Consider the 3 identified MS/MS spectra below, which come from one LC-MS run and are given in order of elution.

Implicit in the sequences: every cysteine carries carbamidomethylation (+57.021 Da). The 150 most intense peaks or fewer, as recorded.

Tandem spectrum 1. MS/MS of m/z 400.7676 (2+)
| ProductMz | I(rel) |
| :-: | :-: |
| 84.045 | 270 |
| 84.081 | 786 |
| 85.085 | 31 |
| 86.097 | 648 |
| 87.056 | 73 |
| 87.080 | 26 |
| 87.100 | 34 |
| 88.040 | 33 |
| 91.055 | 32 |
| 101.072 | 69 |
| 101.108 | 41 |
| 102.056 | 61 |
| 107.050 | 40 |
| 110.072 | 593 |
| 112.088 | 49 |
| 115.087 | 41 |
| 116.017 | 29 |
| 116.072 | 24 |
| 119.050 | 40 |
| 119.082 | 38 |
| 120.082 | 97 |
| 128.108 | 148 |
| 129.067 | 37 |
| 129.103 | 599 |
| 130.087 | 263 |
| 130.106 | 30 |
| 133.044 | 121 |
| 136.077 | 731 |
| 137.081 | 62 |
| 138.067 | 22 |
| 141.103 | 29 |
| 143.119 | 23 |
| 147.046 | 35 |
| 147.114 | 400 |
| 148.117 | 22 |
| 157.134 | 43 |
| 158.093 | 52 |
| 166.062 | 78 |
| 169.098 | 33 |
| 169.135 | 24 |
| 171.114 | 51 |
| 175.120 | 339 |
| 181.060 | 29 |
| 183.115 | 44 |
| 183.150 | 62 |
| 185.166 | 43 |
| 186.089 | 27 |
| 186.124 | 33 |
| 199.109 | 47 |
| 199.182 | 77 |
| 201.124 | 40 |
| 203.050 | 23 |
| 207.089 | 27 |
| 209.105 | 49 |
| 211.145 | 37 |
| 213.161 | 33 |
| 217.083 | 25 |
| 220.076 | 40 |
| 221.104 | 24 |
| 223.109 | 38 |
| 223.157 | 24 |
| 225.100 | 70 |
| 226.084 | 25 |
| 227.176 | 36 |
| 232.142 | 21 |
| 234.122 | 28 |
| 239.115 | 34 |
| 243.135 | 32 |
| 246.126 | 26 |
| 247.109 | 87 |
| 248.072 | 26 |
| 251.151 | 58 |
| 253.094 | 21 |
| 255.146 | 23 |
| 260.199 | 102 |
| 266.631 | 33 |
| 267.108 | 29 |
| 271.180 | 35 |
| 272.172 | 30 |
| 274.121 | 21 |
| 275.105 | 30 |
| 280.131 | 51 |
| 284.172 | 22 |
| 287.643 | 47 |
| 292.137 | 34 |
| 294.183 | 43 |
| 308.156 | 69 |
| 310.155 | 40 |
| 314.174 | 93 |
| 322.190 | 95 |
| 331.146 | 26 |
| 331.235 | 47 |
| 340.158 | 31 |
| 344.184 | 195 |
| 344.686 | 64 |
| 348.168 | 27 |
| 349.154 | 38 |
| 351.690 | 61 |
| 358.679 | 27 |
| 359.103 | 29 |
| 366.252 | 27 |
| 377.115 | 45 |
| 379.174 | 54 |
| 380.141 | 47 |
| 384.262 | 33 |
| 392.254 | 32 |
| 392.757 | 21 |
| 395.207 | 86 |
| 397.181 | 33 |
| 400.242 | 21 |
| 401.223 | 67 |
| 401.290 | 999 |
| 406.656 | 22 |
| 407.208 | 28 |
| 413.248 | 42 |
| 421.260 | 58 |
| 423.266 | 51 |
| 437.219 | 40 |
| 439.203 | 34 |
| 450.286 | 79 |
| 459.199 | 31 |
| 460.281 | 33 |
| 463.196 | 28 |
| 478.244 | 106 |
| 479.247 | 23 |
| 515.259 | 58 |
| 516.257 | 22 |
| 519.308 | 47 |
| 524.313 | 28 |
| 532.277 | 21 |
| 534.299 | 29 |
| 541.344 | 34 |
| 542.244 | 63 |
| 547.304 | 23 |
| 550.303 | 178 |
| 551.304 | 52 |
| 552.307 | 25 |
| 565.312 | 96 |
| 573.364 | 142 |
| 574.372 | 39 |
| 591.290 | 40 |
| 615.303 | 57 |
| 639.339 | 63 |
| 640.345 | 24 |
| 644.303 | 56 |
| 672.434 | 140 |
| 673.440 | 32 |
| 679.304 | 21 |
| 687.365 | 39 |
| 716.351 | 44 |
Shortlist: {"KVLEAIK": "99%"}
Monoisotopic mass: 799.5167 Da | Intensity explained: 32%
Assignments: immonium E-H2O at 84.045 | immonium K-NH3 at 84.081 | immonium K-NH3 isotope at 85.085 | immonium L/I at 86.097 | immonium L/I isotope at 87.100 | a1 at 101.108 | immonium E at 102.056 | y1-H2O at 129.103 | y1-NH3 at 130.087 | y1-H2O isotope at 130.106 | y1 at 147.114 | y1 isotope at 148.117 | b2-NH3 at 211.145 | y2 at 260.199 | y3 at 331.235 | precursor-NH3++ at 392.254 | precursor-NH3++ isotope at 392.757 | y4 at 460.281 | b5-NH3 at 524.313 | b5 at 541.344 | y5 at 573.364 | y5 isotope at 574.372 | y6 at 672.434 | y6 isotope at 673.440

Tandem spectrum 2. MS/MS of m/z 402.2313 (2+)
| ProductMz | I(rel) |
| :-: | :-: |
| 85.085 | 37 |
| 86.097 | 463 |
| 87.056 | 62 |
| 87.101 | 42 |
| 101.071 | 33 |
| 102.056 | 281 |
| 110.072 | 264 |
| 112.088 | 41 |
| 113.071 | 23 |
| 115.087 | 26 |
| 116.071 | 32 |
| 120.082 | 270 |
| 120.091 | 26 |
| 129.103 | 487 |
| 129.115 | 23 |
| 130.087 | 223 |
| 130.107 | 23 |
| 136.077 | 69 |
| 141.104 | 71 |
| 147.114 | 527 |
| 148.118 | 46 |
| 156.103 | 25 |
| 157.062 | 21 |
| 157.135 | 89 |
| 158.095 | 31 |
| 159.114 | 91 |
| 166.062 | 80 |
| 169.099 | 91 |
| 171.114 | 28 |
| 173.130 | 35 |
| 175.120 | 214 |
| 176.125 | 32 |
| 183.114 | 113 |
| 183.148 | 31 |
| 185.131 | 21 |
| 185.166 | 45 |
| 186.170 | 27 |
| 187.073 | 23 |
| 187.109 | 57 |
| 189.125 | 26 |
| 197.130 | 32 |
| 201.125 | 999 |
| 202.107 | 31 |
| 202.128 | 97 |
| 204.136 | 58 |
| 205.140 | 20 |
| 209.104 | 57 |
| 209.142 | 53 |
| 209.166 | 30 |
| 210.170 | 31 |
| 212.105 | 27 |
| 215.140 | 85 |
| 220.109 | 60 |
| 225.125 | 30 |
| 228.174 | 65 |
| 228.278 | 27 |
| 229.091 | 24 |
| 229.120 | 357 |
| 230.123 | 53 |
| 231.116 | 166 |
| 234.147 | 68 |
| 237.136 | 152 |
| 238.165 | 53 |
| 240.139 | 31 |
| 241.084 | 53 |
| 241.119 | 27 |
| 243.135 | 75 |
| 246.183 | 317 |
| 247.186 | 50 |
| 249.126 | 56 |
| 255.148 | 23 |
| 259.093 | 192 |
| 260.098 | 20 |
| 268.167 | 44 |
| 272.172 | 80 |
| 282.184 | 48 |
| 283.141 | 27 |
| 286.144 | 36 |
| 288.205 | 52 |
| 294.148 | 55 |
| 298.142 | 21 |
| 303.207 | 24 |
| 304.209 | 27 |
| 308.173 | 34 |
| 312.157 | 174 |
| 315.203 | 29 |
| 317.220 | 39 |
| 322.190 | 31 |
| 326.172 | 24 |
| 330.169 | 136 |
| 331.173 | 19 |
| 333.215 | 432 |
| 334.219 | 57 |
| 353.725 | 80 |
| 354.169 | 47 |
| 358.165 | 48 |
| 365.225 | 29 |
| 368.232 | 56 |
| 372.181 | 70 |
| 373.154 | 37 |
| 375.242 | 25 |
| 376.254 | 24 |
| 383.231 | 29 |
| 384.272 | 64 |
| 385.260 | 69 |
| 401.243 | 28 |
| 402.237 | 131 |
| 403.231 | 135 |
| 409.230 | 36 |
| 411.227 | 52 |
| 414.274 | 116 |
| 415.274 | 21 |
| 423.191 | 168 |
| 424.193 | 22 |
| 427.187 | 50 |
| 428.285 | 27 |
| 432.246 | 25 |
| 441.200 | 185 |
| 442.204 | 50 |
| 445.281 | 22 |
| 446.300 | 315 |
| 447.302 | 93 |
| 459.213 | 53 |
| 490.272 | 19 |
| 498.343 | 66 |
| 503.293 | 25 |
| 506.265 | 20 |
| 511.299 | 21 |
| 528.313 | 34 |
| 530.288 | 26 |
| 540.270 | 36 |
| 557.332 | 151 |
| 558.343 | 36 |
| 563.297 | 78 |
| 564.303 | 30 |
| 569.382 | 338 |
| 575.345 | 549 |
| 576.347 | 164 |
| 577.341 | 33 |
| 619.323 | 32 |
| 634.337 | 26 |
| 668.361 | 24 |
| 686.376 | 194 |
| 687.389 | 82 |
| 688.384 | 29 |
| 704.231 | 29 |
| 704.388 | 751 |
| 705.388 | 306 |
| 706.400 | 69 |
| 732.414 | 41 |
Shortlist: {"VEELSVK": "99%"}
Monoisotopic mass: 802.4436 Da | Intensity explained: 57%
Assignments: immonium L/I at 86.097 | immonium L/I isotope at 87.101 | immonium E at 102.056 | y1-H2O at 129.103 | y1-NH3 at 130.087 | y1-H2O isotope at 130.107 | y1 at 147.114 | y1 isotope at 148.118 | int. SV-CO at 159.114 | int. SV-H2O at 169.099 | int. SV at 187.109 | a2 at 201.125 | a2 isotope at 202.128 | y4-NH3++ at 215.140 | int. EL-H2O at 225.125 | y2-H2O at 228.174 | b2 at 229.120 | b2 isotope at 230.123 | int. EE-H2O at 241.084 | int. EL at 243.135 | y2 at 246.183 | y2 isotope at 247.186 | int. EE at 259.093 | int. EE isotope at 260.098 | y3-H2O at 315.203 | a3 at 330.169 | a3 isotope at 331.173 | y3 at 333.215 | y3 isotope at 334.219 | int. EEL-H2O at 354.169 | b3 at 358.165 | int. EEL at 372.181 | y4-H2O at 428.285 | y4 at 446.300 | y4 isotope at 447.302 | int. EELS at 459.213 | b5-H2O at 540.270 | y5-H2O at 557.332 | y5 at 575.345 | y5 isotope at 576.347 | y6-H2O at 686.376 | y6 at 704.388 | y6 isotope at 705.388

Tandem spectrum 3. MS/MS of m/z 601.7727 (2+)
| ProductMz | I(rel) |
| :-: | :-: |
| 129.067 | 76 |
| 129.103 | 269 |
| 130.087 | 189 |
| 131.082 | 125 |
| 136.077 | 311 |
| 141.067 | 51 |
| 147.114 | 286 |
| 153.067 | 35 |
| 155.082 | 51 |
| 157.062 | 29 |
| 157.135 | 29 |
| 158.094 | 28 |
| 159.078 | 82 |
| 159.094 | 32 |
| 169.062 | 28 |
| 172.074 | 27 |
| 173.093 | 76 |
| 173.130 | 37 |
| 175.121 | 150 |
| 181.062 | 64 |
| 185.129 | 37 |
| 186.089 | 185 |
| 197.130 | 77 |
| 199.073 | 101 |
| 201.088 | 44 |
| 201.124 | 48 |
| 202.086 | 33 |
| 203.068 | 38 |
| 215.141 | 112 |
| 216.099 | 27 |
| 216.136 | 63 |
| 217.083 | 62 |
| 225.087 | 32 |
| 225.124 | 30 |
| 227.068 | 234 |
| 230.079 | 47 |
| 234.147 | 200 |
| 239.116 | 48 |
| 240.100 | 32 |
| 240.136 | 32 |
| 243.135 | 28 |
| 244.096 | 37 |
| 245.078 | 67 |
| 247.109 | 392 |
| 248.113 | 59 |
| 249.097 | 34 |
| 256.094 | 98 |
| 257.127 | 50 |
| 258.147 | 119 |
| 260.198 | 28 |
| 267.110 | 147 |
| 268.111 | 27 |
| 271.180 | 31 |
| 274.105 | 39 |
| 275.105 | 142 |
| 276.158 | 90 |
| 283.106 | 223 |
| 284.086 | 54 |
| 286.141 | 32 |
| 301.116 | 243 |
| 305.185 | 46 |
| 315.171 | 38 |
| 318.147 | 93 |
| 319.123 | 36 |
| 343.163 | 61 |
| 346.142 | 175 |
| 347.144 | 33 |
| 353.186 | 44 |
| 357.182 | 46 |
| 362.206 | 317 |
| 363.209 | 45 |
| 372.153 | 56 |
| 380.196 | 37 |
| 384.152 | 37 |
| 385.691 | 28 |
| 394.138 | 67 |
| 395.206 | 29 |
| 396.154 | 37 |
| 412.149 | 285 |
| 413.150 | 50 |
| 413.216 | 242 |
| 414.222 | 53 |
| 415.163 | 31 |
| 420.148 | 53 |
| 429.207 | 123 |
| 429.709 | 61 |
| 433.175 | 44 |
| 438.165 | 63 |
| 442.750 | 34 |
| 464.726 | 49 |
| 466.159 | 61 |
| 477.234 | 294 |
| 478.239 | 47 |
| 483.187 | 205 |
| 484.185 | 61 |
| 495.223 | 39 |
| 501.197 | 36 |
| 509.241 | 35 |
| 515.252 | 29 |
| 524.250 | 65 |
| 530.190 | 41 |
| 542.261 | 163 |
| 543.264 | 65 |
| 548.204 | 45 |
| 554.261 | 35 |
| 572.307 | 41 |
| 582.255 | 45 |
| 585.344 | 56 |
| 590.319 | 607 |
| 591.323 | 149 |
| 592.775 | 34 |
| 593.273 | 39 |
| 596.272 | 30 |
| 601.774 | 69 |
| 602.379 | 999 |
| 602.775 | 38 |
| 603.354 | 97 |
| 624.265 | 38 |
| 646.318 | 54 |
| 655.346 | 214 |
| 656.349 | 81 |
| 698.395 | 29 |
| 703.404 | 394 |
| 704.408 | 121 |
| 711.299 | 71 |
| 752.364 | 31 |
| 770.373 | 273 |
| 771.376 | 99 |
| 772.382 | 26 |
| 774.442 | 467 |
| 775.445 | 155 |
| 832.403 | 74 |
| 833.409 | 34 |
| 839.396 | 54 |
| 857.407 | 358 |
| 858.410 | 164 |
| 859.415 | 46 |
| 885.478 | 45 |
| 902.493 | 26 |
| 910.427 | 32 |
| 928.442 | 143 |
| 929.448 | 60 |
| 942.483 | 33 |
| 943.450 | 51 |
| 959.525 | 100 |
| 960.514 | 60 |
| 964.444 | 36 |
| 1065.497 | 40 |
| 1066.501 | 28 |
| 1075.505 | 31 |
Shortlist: {"[Gln->pyro-Glu]-QYASDLEHEK": "99%"}
Monoisotopic mass: 1201.5251 Da | Intensity explained: 35%
Assignments: y1-H2O at 129.103 | y1-NH3 at 130.087 | immonium Y at 136.077 | y1 at 147.114 | a2 at 247.109 | a2 isotope at 248.113 | int. ASD-H2O at 256.094 | y2-H2O at 258.147 | int. ASD at 274.105 | b2 at 275.105 | y2 at 276.158 | a3 at 318.147 | b3 at 346.142 | b3 isotope at 347.144 | int. LEH at 380.196 | y6++ at 385.691 | y3-H2O at 395.206 | int. EHE at 396.154 | y3 at 413.216 | y3 isotope at 414.222 | b4-H2O at 415.163 | y7++ at 429.207 | y7++ isotope at 429.709 | b4 at 433.175 | y8++ at 464.726 | int. DLEH at 495.223 | int. LEHE at 509.241 | y4-H2O at 524.250 | b5-H2O at 530.190 | y4 at 542.261 | y4 isotope at 543.264 | b5 at 548.204 | precursor++ at 601.774 | y5 at 655.346 | y5 isotope at 656.349 | y6-H2O at 752.364 | y6 at 770.373 | y6 isotope at 771.376 | y6 2nd isotope at 772.382 | y7-H2O at 839.396 | y7 at 857.407 | y7 isotope at 858.410 | y7 2nd isotope at 859.415 | y8-H2O at 910.427 | y8 at 928.442 | y8 isotope at 929.448
Apparently also in the isolation window: HTDLEDSVMR [z=2] - y1 at 175.121 | b2 at 239.116 | b5 at 596.272 | b6 at 711.299 | y8 at 964.444 | y9 at 1065.497

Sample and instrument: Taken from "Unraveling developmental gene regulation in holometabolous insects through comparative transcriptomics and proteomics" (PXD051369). organism=Bombyx mori. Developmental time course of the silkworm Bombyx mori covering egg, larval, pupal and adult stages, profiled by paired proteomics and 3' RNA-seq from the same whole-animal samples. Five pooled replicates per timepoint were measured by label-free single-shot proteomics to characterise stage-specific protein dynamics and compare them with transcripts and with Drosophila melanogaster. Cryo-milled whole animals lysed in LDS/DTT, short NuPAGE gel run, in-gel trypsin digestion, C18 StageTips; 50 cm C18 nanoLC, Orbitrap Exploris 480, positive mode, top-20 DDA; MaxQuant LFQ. Sample details: material: whole animal; time: egg, freshly laid (white); stage: egg. Protease used: trypsin. Measured on Orbitrap Exploris 480 (HCD).